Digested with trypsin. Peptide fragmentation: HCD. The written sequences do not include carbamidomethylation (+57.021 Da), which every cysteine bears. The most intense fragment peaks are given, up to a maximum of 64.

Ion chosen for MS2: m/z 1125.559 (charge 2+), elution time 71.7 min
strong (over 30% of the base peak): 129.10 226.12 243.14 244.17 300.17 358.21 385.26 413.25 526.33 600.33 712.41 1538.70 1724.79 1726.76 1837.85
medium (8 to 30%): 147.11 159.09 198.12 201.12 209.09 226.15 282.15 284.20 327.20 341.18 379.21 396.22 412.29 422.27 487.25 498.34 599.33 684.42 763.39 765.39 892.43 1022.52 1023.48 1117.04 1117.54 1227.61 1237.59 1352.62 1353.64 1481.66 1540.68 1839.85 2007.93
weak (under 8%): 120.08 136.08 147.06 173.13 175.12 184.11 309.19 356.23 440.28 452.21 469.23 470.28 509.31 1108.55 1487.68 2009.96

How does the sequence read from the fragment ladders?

A neutral mass of 2249.103 Da follows from the precursor at m/z 1125.559 with charge 2+.

y ions in order from the C-terminus, measured from water plus a proton (19.018):
y1 147.11: +128.09 = K
y2 244.17: +97.06 = P
y3 358.21: +114.04 = N
y4 487.25: +129.04 = E
y5 600.33: +113.08 = L/I
y6 763.39: +163.06 = Y
y7 892.43: +129.04 = E
y8 1023.48: +131.05 = M
y10 1237.59: +214.11 = possibly D + V
y11 1352.62: +115.03 = D
y12 1481.66: +129.04 = E
y13 1538.70: +57.04 = G
y14 1724.79: +186.09 = W
Gap from the last y ion to MH+: 525.32 = an open gap

Start at 1.007 (a proton) and follow the b series from the N-terminus:
b2 243.14: +242.13 = possibly E + L/I, or K + N
b3 300.17: +57.03 = G
b4 413.25: +113.08 = L/I
b5 526.33: +113.08 = L/I
b6 712.41: +186.08 = W

Sequence with mass gaps: [242.13]GLLWGED[214.11]MEYLENPK. L = Leu or Ile.

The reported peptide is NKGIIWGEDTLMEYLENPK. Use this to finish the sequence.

242.13: NK, 242.138 by calculation
214.11: TL, 214.132 by calculation
Total: 2249.104 Da calculated, 2249.103 Da from the precursor.

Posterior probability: 0.99
Fragment ions: y1 (147.11) | y2 (244.17) | y3 (358.21) | y4 (487.25) | y5 (600.33) | y6 (763.39) | y7 (892.43) | y8 (1023.48) | y10 (1237.59) | y11 (1352.62) | y12 (1481.66) | y13 (1538.70) | y14 (1724.79) | y15 (1837.85) | b2 (243.14) | b3 (300.17) | b4 (413.25) | b5 (526.33) | b6 (712.41) | y1-18 (129.10) | y2-18 (226.15) | y3-17 (341.18) | y4-18 (469.23) | b2-17 (226.12) | b3-18 (282.15) | b4-17 (396.22) | b5-17 (509.31) | a4 (385.26) | a5 (498.34) | a6 (684.42) | prec-17(2+) (1117.04) | int(GII) (284.20) | int(KGII) (412.29) | immonium Y (136.08) | immonium W (159.09) | prec-17(2+)+i (1117.54)